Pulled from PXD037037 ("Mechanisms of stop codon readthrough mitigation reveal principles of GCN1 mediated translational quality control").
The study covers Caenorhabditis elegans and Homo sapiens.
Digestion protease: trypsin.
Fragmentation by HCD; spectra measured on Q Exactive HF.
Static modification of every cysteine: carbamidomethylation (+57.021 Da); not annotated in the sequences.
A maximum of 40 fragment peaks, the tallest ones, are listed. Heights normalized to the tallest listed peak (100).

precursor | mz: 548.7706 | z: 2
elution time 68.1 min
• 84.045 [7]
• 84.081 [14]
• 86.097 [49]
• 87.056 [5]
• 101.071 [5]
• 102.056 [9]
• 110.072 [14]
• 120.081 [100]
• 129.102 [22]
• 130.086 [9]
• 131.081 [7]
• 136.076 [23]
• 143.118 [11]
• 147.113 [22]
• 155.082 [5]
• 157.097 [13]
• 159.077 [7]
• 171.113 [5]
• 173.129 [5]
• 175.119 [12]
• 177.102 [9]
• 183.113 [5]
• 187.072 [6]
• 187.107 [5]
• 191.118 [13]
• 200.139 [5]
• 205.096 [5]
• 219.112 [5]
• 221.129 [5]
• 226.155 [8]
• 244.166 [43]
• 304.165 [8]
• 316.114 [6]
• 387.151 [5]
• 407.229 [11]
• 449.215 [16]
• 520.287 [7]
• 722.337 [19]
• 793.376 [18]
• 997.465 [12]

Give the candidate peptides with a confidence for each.
VGFAGEEYPK (99%)

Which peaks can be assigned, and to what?
120.081 F immonium | 244.166 y2+ | 136.076 Y immonium | 129.102 a2+ | 147.113 y1+ | 722.337 y6+ | 793.376 y7+ | 84.081 K-NH3 immonium | 157.097 b2+ | 191.118 internal FA-CO | 997.465 y9+ | 407.229 y3+ | 102.056 E immonium | 130.086 y1-NH3+ | 177.102 internal GF-CO | 304.165 b3+ | 226.155 y2-H2O+ | 159.077 internal GE-CO | 84.045 E-H2O immonium | 187.072 internal GE | 316.114 internal GEE | 205.096 internal GF | 219.112 internal FA | 387.151 internal AGEE

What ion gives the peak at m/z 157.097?
The peak at m/z 157.097 belongs to b2+, i.e. the first 2 residues (VG), charge 1+.

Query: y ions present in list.
y1, y2, y3, y6, y7 and y9.